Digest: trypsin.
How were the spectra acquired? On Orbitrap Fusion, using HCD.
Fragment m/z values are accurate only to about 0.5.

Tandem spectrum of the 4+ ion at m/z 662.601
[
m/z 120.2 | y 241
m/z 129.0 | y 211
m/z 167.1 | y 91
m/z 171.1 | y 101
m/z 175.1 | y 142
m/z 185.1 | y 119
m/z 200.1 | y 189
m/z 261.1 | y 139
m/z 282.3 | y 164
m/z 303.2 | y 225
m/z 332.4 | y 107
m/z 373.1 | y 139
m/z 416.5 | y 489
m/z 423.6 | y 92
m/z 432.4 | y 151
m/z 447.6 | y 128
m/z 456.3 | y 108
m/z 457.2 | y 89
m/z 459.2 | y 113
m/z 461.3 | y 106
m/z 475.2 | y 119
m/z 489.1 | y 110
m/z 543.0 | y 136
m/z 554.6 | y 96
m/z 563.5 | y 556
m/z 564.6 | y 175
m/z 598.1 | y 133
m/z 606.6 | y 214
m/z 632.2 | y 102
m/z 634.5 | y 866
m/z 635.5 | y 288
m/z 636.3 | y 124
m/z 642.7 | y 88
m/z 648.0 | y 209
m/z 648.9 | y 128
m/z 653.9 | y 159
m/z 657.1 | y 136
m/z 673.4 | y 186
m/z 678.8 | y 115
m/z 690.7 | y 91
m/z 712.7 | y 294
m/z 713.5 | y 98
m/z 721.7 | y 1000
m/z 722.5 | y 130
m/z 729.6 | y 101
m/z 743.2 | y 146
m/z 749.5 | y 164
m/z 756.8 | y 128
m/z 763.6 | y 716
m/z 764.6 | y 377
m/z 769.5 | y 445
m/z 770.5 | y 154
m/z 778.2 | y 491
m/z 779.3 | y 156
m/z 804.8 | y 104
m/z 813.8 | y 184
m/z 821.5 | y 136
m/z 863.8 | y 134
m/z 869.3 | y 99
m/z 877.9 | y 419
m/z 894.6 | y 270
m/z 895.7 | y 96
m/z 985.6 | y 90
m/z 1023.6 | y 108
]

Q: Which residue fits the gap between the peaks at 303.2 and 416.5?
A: A difference of 113.3 is observed; it matches leucine or isoleucine (L/I), residue mass 113.1.

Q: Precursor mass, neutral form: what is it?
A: That works out to 2646.375 Da: (m/z − 1.00728) × 4.

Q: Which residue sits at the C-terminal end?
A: Arginine, symbol R.

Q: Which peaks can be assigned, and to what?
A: 175.1 [y1], 303.2 [y2], 416.5 [y3], 563.5 [y4], 634.5 [y5], 763.6 [y6], 894.6 [y7], 769.5 [b7], 606.6 [b11²⁺], 657.1 [b12²⁺], 721.7 [b13²⁺], 778.2 [b14²⁺], 813.8 [b15²⁺], 877.9 [b16²⁺], 120.2 [F immonium], 564.6 [y4 13C], 635.5 [y5 13C], 764.6 [y6 13C], 770.5 [b7 13C], 895.7 [y7 13C]

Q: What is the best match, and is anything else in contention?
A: KLAEDIVKAQDTEIAQMEAFLQR
P(correct): 99%

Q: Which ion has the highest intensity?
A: The ion b13²⁺ gives the peak at m/z 721.7; it corresponds to the first 13 residues (KLAEDIVKAQDTE), charge 2+.